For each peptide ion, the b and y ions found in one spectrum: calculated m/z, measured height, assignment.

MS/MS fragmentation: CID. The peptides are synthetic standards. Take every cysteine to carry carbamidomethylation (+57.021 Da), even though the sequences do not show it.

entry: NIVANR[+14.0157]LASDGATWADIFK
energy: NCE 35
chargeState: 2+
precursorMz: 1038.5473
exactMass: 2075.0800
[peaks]
294.181 = 2 <y2>
327.203 = 1 <b3>
407.265 = 13 <y3>
504.761 = 1 <y9++>
512.283 = 2 <b5>
522.292 = 8 <y4>
593.329 = 9 <y5>
598.823 = 3 <b12++>
649.347 = 4 <b13++>
682.399 = 3 <b6>
697.851 = 2 <y13++>
742.386 = 4 <b14++>
777.905 = 3 <b15++>
779.409 = 9 <y6>
782.910 = 4 <y14++>
795.484 = 9 <b7>
835.418 = 8 <b16++>
839.931 = 2 <y15++>
866.521 = 23 <b8>
875.450 = 6 <y16++>
880.456 = 9 <y7>
891.960 = 5 <b17++>
924.984 = 7 <y17++>
951.493 = 5 <y8>
953.553 = 14 <b9>
965.495 = 7 <b18++>
981.526 = 1 <y18++>
1008.515 = 97 <y9>
1068.580 = 100 <b10>
1123.542 = 2 <y10>
1125.601 = 6 <b11>
1196.638 = 32 <b12>
1210.574 = 12 <y11>
1281.611 = 6 <y12>
1297.686 = 22 <b13>
1394.695 = 6 <y13>
1483.765 = 19 <b14>
1554.802 = 18 <b15>
1669.829 = 46 <b16>
1678.855 = 3 <y15>
1782.913 = 27 <b17>
1929.982 = 4 <b18>

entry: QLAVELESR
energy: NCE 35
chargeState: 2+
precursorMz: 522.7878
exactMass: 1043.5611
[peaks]
175.119 = 4 <y1>
242.150 = 11 <b2>
262.151 = 18 <y2>
313.187 = 7 <b3>
366.698 = 38 <y6++>
391.194 = 25 <y3>
402.217 = 6 <y7++>
412.255 = 7 <b4>
458.759 = 5 <y8++>
504.278 = 50 <y4>
541.298 = 4 <b5>
633.320 = 100 <y5>
654.382 = 3 <b6>
732.389 = 16 <y6>
783.425 = 4 <b7>
803.426 = 26 <y7>
870.457 = 2 <b8>
916.510 = 3 <y8>

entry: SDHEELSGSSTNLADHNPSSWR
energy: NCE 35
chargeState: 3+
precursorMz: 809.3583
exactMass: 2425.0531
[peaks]
299.609 = 2 <b5++>
340.125 = 10 <b3>
361.198 = 2 <y2>
428.178 = 3 <b8++>
442.212 = 16 <y7++>
448.230 = 5 <y3>
469.168 = 18 <b4>
471.694 = 3 <b9++>
515.210 = 2 <b10++>
535.262 = 13 <y4>
565.733 = 5 <b11++>
598.210 = 29 <b5>
622.755 = 3 <b12++>
632.315 = 53 <y5>
648.808 = 15 <y11++>
679.297 = 13 <b13++>
699.331 = 11 <y12++>
711.294 = 34 <b6>
714.815 = 5 <b14++>
742.847 = 50 <y13++>
746.358 = 47 <y6>
772.329 = 13 <b15++>
786.363 = 23 <y14++>
798.326 = 64 <b7>
814.874 = 5 <y15++>
840.858 = 5 <b16++>
855.348 = 6 <b8>
858.390 = 100 <y16++>
883.417 = 24 <y7>
897.880 = 24 <b17++>
914.932 = 29 <y17++>
942.380 = 6 <b9>
946.406 = 8 <b18++>
979.454 = 81 <y18++>
989.922 = 6 <b19++>
998.444 = 21 <y8>
1029.412 = 3 <b10>
1033.438 = 8 <b20++>
1043.975 = 69 <y19++>
1069.481 = 18 <y9>
1112.504 = 8 <y20++>
1126.478 = 3 <b21++>
1130.460 = 2 <b11>
1170.018 = 3 <y21++>
1182.565 = 3 <y10>
1244.503 = 5 <b12>
1357.587 = 5 <b13>
1428.624 = 2 <b14>
1543.651 = 3 <b15>

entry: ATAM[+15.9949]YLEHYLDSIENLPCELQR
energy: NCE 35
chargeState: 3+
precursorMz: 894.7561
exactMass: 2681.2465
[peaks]
303.178 = 1 <y2>
401.697 = 7 <y6++>
416.262 = 2 <y3>
458.239 = 1 <y7++>
545.304 = 3 <y4>
579.782 = 1 <y9++>
705.335 = 3 <y5>
706.314 = 6 <b12++>
737.354 = 3 <y12++>
762.856 = 3 <b13++>
796.355 = 2 <b7>
802.388 = 91 <y6>
827.377 = 9 <b14++>
875.427 = 7 <y14++>
884.398 = 6 <b15++>
915.472 = 5 <y7>
933.413 = 10 <b8>
940.940 = 100 <b16++>
989.467 = 1 <b17++>
1008.478 = 2 <y16++>
1029.515 = 9 <y8>
1069.482 = 2 <b18++>
1096.477 = 1 <b9>
1158.557 = 9 <y9>
1190.545 = 6 <b20++>
1209.561 = 4 <b10>
1254.575 = 9 <b21++>
1255.588 = 5 <y20++>
1324.588 = 5 <b11>
1411.620 = 2 <b12>
1524.704 = 2 <b13>
1880.874 = 2 <b16>

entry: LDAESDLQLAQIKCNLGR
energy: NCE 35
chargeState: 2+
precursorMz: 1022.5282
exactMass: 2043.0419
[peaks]
345.224 = 3 <y3>
429.198 = 3 <b4>
459.267 = 7 <y4>
516.230 = 5 <b5>
530.290 = 4 <y9++>
586.832 = 5 <y10++>
619.298 = 34 <y5>
631.257 = 10 <b6>
650.861 = 6 <y11++>
707.403 = 34 <y12++>
713.383 = 4 <b13++>
744.341 = 8 <b7>
747.393 = 53 <y6>
764.917 = 6 <y13++>
793.398 = 3 <b14++>
808.433 = 24 <y14++>
850.420 = 9 <b15++>
860.477 = 33 <y7>
872.400 = 17 <b8>
906.962 = 3 <b16++>
908.473 = 100 <y16++>
985.484 = 7 <b9>
988.536 = 37 <y8>
1056.521 = 9 <b10>
1059.573 = 54 <y9>
1172.657 = 29 <y10>
1184.579 = 7 <b11>
1297.663 = 11 <b12>
1300.715 = 19 <y11>
1413.799 = 17 <y12>
1528.826 = 3 <y13>
1615.858 = 4 <y14>
1812.916 = 1 <b16>
1869.938 = 1 <b17>

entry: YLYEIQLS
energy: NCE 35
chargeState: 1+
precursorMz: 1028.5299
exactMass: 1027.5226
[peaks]
440.218 = 1 <b3>
569.261 = 6 <b4>
682.345 = 21 <b5>
752.383 = 3 <y6>
810.403 = 31 <b6>
923.487 = 100 <b7>

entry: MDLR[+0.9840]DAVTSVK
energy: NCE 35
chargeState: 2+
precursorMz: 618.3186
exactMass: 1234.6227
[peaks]
246.181 = 3 <y2>
247.075 = 15 <b2>
333.213 = 17 <y3>
360.159 = 21 <b3>
434.261 = 44 <y4>
438.743 = 2 <y8++>
495.285 = 54 <y9++>
517.244 = 19 <b4>
533.329 = 16 <y5>
552.798 = 6 <y10++>
604.366 = 22 <y6>
632.271 = 4 <b5>
703.308 = 3 <b6>
719.393 = 100 <y7>
802.376 = 7 <b7>
876.479 = 29 <y8>
903.424 = 7 <b8>
989.563 = 14 <y9>
990.456 = 6 <b9>
1089.525 = 5 <b10>
1104.589 = 7 <y10>

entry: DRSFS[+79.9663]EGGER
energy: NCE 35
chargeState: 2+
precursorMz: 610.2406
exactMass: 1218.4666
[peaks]
175.119 = 2 <y1>
272.135 = 4 <b2>
304.162 = 1 <y2>
359.167 = 2 <b3>
361.183 = 3 <y3>
418.204 = 17 <y4>
474.677 = 2 <y8++>
506.236 = 6 <b4>
523.185 = 1 <b9++>
547.247 = 23 <y5>
552.727 = 100 <y9++>
714.245 = 4 <y6>
802.277 = 2 <b6>
859.298 = 2 <b7>
861.314 = 2 <y7>
916.320 = 2 <b8>
948.346 = 8 <y8>
1045.362 = 4 <b9>

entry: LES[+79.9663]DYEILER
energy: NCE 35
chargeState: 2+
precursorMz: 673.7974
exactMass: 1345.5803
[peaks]
243.134 = 36 <b2>
304.162 = 28 <y2>
330.190 = 4 <y5++>
410.132 = 16 <b3>
411.721 = 11 <y6++>
417.246 = 94 <y3>
469.235 = 11 <y7++>
525.159 = 19 <b4>
530.330 = 71 <y4>
617.255 = 87 <y9++>
659.372 = 100 <y5>
688.223 = 5 <b5>
817.265 = 15 <b6>
822.436 = 35 <y6>
930.349 = 19 <b7>
937.463 = 26 <y7>
1043.433 = 9 <b8>
1104.461 = 63 <y8>
1172.476 = 6 <b9>
1233.504 = 2 <y9>

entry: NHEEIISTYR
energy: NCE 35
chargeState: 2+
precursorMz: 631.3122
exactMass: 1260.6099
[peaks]
252.109 = 35 <b2>
338.182 = 4 <y2>
381.152 = 15 <b3>
439.230 = 8 <y3>
510.194 = 16 <b4>
526.262 = 42 <y4>
574.291 = 43 <y9++>
623.278 = 86 <b5>
639.346 = 41 <y5>
736.362 = 18 <b6>
752.430 = 36 <y6>
823.394 = 3 <b7>
881.473 = 67 <y7>
924.442 = 1 <b8>
1010.515 = 100 <y8>
1087.505 = 1 <b9>

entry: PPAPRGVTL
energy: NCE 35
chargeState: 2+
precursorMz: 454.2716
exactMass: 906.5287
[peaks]
195.113 = 3 <b2>
233.150 = 4 <y2>
266.150 = 3 <b3>
321.700 = 2 <y6++>
338.200 = 2 <b7++>
357.219 = 1 <y7++>
389.239 = 10 <y4>
405.745 = 100 <y8++>
642.393 = 18 <y6>
675.394 = 3 <b7>
713.430 = 12 <y7>
776.441 = 1 <b8>
810.483 = 35 <y8>